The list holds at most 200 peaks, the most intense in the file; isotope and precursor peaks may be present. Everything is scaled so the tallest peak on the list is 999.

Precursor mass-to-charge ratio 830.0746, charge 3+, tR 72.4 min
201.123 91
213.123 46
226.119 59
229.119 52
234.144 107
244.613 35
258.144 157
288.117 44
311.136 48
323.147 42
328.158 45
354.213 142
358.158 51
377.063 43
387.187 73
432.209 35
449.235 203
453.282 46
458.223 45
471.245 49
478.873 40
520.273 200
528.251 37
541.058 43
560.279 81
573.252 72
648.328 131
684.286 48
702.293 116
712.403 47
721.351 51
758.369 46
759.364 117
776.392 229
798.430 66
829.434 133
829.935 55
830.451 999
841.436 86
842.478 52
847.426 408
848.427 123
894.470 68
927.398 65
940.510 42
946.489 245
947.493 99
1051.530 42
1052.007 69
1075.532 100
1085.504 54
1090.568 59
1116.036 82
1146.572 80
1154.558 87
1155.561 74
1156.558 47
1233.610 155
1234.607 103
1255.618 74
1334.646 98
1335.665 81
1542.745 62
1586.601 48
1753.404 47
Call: TGVEADEPQKVTSAEVAQQASQSK 0.99
Modifications: none; Bond coverage: 18 of 23; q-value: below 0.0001; Species: Arabidopsis thaliana; Residues whose order the peaks leave open: T1-V3, P8-Q9, S21-Q22, S23-K24
Peak annotations: 847.43: y8; 946.49: y9; 776.39: y7; 449.24: y4; 520.27: y5; 258.14: b3; 1233.61: y12; 354.21: internal PQK; 648.33: y6; 848.43: y8 iso1; 759.36: y7-NH3; 702.29: b7; 234.14: y2; 1234.61: y12 iso1; 1075.53: y10; 947.49: y9 iso1; 1334.65: y13; 201.12: internal VT; 1154.56: b11; 1116.04: y21 2+; 1146.57: y11; 1255.62: b12; 1155.56: b11 iso1; 387.19: b4; 573.25: b6; 927.40: b9; 1542.75: b15; 226.12: internal PQ; 684.29: b7-H2O; 1156.56: b11 iso2; 453.28: internal PQKV; 758.37: y7-H2O; 458.22: b5; 328.16: internal AQQ; 288.12: internal SAE; 1051.53: y20 2+; 528.25: b10 2+; 432.21: y4-NH3
Probably co-isolated: DIELVM(ox)TQAGVSKPR (2+), giving 229.12: b2; 358.16: b3; 471.25: b4; 842.48: y8; 1090.57: y10

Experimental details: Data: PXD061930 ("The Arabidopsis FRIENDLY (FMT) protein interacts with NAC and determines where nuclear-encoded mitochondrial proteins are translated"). organism=Arabidopsis thaliana. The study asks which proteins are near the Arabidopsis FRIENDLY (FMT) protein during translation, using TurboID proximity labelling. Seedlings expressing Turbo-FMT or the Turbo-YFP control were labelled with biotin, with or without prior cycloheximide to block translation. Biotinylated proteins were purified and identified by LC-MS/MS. Conditions of this sample: material: seedlings; time: 8 days growth, 6 h biotin labelling; medium: liquid medium; extract: streptavidin-purified biotinylated proteins, on-bead trypsin digest. Protein digestion was performed with trypsin. Data acquired on Q Exactive Plus.